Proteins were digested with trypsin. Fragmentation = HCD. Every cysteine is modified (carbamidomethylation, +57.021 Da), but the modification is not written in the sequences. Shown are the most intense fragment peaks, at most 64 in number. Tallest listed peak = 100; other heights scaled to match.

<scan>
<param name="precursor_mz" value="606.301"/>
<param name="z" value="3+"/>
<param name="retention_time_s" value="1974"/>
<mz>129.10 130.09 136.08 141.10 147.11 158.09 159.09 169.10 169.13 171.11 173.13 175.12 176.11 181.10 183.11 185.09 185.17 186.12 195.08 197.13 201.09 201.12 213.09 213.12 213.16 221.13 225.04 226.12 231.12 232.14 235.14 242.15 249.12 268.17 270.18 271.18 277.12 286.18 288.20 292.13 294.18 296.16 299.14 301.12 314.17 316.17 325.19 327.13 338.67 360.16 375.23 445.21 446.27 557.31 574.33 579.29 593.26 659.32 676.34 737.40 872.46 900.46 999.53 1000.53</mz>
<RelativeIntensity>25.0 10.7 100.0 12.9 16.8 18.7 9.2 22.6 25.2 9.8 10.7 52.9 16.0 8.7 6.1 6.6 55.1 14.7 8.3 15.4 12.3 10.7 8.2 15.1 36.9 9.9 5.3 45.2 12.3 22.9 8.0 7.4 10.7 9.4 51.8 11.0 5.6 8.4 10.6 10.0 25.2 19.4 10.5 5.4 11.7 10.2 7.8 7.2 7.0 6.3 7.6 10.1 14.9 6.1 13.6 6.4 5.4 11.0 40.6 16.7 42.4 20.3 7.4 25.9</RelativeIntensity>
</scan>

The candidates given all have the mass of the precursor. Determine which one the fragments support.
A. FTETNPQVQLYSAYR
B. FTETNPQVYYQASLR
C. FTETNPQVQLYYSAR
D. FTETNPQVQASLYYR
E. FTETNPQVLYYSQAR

Choose B, FTETNPQVYYQASLR. Count of matched b and y ions: 6 for A, 10 for B, 6 for C, 5 for D and 5 for E.

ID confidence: 0.99
Identified fragments: 175.12 = y(1)+; 288.20 = y(2)+; 375.23 = y(3)+; 446.27 = y(4)+; 574.33 = y(5)+; 737.40 = y(6)+; 900.46 = y(7)+; 999.53 = y(8)+; 249.12 = b(2)+; 593.26 = b(5)+; 158.09 = y(1)-NH3+; 271.18 = y(2)-NH3+; 557.31 = y(5)-NH3+; 231.12 = b(2)-H2O+; 360.16 = b(3)-H2O+; 221.13 = a(2)+; 325.19 = int PQV; 136.08 = Imm-Y